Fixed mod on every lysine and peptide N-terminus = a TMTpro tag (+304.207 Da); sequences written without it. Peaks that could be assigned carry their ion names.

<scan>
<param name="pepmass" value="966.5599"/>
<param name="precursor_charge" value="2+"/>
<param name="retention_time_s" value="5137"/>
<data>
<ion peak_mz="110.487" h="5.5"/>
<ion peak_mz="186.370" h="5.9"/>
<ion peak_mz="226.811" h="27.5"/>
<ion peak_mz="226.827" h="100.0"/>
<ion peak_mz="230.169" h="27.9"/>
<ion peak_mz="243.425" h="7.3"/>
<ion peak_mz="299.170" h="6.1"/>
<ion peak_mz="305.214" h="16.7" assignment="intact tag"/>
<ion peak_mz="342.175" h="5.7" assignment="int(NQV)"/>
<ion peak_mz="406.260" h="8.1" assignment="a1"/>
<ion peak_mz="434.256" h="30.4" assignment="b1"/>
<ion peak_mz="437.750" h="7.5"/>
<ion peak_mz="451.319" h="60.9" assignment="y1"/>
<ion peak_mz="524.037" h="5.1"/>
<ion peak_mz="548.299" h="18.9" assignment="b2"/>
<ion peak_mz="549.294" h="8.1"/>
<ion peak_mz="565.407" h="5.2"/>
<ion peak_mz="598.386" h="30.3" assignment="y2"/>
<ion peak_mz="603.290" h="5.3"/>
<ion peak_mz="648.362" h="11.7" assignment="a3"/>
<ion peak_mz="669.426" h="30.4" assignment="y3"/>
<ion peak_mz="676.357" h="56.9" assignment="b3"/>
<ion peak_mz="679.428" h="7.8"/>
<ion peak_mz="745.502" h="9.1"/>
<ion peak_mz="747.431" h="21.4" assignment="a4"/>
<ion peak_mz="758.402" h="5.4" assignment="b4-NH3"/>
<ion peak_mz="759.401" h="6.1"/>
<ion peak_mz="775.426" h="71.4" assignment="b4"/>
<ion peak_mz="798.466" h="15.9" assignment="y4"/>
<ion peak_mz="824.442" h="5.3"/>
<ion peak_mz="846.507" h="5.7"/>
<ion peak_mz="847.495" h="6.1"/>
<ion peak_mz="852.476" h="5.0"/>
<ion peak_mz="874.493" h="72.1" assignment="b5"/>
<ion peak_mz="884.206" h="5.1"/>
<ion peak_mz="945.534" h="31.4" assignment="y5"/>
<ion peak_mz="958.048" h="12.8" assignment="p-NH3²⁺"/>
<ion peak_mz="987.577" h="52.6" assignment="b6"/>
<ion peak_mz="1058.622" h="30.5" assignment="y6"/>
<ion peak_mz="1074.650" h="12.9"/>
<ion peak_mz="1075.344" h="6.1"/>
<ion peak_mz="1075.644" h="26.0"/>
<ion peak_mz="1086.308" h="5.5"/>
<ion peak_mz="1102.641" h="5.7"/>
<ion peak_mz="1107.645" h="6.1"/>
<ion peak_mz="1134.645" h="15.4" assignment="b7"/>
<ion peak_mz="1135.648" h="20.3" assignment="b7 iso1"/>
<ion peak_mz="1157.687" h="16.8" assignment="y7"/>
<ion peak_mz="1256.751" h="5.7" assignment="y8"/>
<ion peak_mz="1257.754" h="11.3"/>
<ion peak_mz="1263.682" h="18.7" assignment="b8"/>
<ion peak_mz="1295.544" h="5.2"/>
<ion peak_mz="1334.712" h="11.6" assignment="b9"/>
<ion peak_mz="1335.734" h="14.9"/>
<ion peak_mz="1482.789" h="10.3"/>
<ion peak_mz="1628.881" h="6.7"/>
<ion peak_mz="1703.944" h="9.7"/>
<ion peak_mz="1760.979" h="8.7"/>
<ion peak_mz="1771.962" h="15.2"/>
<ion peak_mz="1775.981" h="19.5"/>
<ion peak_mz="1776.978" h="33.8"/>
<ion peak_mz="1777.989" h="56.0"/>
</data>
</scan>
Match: ENQVVLFEAFK [0.99]
Modified residues: only the fixed ones
Formula: C78[13C]14H144N16[15N]4O24
Error: +2.0 ppm
Observed mass: 1931.105 Da

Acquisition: Enzyme: trypsin. Acquisition instrument: Orbitrap Fusion Lumos.